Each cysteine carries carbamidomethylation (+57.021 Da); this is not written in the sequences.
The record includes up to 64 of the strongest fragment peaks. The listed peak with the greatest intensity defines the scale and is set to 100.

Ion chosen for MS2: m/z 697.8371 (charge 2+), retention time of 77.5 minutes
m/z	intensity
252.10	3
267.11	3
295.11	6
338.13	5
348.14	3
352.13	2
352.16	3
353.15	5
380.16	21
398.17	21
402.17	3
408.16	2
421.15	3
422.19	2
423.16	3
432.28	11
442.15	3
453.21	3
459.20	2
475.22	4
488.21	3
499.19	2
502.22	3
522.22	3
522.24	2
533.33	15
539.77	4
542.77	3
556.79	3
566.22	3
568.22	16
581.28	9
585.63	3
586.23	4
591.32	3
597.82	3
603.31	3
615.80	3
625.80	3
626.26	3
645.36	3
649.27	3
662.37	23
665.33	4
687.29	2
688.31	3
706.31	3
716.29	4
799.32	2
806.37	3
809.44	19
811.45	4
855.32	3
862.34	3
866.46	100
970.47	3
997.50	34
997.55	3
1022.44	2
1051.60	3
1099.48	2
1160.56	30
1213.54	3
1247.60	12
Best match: FSYMGFETSVVK (almost certain, 99%)
Modified residues: none
Elemental formula: C65H95N13O19S
Theoretical neutral mass: 1393.6588 Da
Precursor error: +0.6 ppm
Matched intensity: 67%
Protein match: TonB-linked outer membrane protein, SusC/RagA family (SAMN05444388_102376, A0A1M5J463)
Protein positions: 71-82
Precursor neutral mass: 1393.660 Da
Peptide ends: one end was not made by the enzyme
Fragment matches:
y8	866.46
y9	997.50
y10	1160.56
y6	662.37
b3	398.17
b3-H2O	380.16
y7	809.44
b5-H2O	568.22
y5	533.33
y11	1247.60
y4	432.28
internal YM	295.11
b5	586.23
b7	862.34
internal YM-CO	267.11

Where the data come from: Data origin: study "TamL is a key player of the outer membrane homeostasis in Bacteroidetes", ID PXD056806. Organism(s): Flavobacterium johnsoniae. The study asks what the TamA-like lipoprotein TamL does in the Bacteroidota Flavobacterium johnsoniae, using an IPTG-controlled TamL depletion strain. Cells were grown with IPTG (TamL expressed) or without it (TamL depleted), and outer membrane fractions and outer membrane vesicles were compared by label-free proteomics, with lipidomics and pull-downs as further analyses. The proteins were cleaved with trypsin. Measured on timsTOF Pro.